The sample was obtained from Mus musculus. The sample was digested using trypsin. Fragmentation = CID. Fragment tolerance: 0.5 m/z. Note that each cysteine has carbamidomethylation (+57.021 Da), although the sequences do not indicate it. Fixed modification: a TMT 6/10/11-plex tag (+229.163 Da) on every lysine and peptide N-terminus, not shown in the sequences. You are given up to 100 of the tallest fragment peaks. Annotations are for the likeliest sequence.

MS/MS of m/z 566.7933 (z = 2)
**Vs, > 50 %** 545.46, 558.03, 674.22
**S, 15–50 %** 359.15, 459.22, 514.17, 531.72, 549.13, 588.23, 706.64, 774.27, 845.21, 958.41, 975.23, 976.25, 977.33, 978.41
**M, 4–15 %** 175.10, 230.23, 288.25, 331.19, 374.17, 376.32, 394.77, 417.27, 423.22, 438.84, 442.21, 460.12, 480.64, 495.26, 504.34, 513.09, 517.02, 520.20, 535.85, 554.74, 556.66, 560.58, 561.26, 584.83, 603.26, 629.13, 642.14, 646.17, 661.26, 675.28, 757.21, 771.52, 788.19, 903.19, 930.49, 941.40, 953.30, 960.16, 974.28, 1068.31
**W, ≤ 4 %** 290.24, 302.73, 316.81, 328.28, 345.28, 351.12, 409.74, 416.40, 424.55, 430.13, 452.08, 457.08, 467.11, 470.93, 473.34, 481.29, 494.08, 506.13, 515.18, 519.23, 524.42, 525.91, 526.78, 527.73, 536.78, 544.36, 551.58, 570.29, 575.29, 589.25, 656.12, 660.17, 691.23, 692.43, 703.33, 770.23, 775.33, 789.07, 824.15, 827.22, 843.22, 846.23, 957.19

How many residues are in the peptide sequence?
The peptide has 8 residues.

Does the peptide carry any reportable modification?
Nope.

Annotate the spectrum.
175.10 y1; 288.25 y2; 345.28 y3; 459.22 y4; 588.23 y5; 774.27 y7; 359.15 b1; 674.22 b4; 788.19 b5; 845.21 b6; 958.41 b7; 442.21 y4-NH3; 570.29 y5-H2O; 770.23 b5-H2O; 827.22 b6-H2O; 941.40 b7-NH3; 331.19 a1; 558.03 prec-H2O++; 460.12 y4 13C; 589.25 y5 13C; 675.28 b4 13C; 775.33 y7 13C; 789.07 b5 13C; 846.23 b6 13C

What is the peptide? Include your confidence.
{"EGEENGLR": 0.99}

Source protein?
R3H domain-containing protein 2 (R3hdm2, Q80TM6), residues 44 to 51.

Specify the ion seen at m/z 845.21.
The ion b6 gives the peak at m/z 845.21; it corresponds to the first 6 residues (EGEENG), charge 1+.

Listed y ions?
y1, y2, y3, y4, y5 and y7.